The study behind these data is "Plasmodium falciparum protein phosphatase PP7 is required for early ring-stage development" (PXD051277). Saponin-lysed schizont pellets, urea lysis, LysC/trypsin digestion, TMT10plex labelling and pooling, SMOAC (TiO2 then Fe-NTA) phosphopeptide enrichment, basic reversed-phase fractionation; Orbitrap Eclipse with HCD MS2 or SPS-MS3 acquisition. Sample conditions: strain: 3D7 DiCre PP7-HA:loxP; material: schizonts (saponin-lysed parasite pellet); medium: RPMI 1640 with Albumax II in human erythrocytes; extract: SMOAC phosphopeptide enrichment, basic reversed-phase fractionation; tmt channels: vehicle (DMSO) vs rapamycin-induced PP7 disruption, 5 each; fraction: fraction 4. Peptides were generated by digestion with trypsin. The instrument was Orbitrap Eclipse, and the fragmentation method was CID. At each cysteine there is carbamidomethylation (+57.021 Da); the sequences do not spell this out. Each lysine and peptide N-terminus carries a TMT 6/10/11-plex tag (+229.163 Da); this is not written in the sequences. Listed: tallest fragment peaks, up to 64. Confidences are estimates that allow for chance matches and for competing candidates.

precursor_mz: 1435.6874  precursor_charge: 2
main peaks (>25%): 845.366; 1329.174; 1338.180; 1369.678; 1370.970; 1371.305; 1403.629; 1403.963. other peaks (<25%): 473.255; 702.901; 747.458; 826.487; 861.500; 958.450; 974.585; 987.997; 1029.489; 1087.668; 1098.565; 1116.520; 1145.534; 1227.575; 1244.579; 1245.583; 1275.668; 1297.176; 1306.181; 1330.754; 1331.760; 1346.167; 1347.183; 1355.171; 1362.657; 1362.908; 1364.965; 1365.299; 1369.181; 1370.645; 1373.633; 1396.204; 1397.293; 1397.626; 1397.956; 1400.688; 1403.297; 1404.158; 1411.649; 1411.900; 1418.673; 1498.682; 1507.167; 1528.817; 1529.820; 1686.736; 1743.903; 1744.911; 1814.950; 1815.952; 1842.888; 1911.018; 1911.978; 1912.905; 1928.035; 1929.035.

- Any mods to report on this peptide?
  Yes. Reportable: phosphorylation on S11.

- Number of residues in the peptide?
  21 residues in total.

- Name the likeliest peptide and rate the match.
  DQPCDIASQES(ph)NELINNSGIK - firm, 99%

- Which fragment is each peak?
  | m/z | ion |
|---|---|
| 473.255 | b2 |
| 747.458 | y5 |
| 845.366 | b5 |
| 861.500 | y6 |
| 958.450 | b6 |
| 974.585 | y7 |
| 1029.489 | b7 |
| 1087.668 | y8 |
| 1116.520 | b8 |
| 1244.579 | b9 |
| 1245.583 | b9 isotope |
| 1330.754 | y10 |
| 1331.760 | y10 isotope |
| 1373.633 | b10 |
| 1528.817 | y12-H3PO4 |
| 1529.820 | y12-H3PO4 isotope |
| 1743.903 | y14-H3PO4 |
| 1744.911 | y14-H3PO4 isotope |
| 1814.950 | y15-H3PO4 |
| 1815.952 | y15-H3PO4 isotope |
| 1928.035 | y16-H3PO4 |

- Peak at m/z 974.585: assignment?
  mz=974.585; ion=y7; description=the last 7 residues (INNSGIK), charge 1+